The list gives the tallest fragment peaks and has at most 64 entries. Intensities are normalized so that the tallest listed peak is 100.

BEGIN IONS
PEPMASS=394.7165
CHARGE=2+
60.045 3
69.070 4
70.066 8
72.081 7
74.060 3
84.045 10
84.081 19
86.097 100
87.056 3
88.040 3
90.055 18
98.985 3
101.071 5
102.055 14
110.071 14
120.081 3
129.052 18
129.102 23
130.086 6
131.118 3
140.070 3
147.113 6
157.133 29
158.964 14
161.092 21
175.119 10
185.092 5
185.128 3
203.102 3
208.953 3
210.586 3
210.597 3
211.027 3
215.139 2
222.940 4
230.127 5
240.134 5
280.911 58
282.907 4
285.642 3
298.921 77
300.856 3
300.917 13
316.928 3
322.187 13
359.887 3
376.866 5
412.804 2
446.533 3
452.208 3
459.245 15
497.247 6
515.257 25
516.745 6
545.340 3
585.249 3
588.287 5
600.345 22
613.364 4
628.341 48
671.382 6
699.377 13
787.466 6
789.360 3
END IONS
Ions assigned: 90.055 -> y1 | 161.092 -> y2 | 515.257 -> b5 | 628.341 -> b6 | 699.377 -> b7 | 497.247 -> b5-H2O | 600.345 -> a6 | 671.382 -> a7 | 60.045 -> Imm-S | 70.066 -> Imm-P | 86.097 -> Imm-L/I
Best hit: RPSSSLAA
ID confidence: strong, 90%
Elemental formula: C32H57N11O12; Bond coverage: 3 of 7; Species: Nitrososphaera viennensis; Stretches of unproven order: R1-S5

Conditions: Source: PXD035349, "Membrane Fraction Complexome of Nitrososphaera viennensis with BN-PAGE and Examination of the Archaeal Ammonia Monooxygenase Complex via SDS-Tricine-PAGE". Organism of origin: Nitrososphaera viennensis EN76. Sample conditions: strain: EN76; material: membrane fraction; medium: freshwater medium with ammonium chloride and pyruvate; setting: continuous bioreactor culture; extract: n-dodecyl-beta-D-maltoside solubilised membrane proteins, gel bands. The proteins had been digested by trypsin. The instrument in this experiment was Q Exactive HF. The software merged each recognised isotope cluster into one peak at charge 1.